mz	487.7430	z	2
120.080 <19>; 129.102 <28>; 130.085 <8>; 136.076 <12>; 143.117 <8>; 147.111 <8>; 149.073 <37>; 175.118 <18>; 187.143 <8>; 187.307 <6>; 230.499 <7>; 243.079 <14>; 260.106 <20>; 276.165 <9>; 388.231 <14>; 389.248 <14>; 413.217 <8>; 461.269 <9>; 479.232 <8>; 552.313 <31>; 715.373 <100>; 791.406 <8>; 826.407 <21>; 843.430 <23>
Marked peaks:
y5: 715.37
y4: 552.31
y6: 843.43
y6-NH3: 826.41
b2: 260.11
y1: 175.12
y3: 389.25
b2-NH3: 243.08
imm. Y: 136.08
y2: 276.17
precursor-NH3 2+: 479.23
y6-H2O 2+: 413.22
Best hit: MQYYLTR 99%
Modifications: none
Formula: C44H67N11O12S
Calculated mass: 973.4691 Da
Precursor mass error: +2.4 ppm
Share of listed intensity explained: 64%
Species: Caenorhabditis elegans
Observed mass: 973.471 Da
Order taken from the database: none

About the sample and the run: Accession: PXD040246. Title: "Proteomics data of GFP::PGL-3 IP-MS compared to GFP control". Species sampled: Caenorhabditis elegans. Sample details: material: embryos; treatment: heat stress (26 °C); extract: GFP-Trap immunoprecipitation. The peptides result from digestion with trypsin. Measured on Orbitrap Exploris 480 (HCD).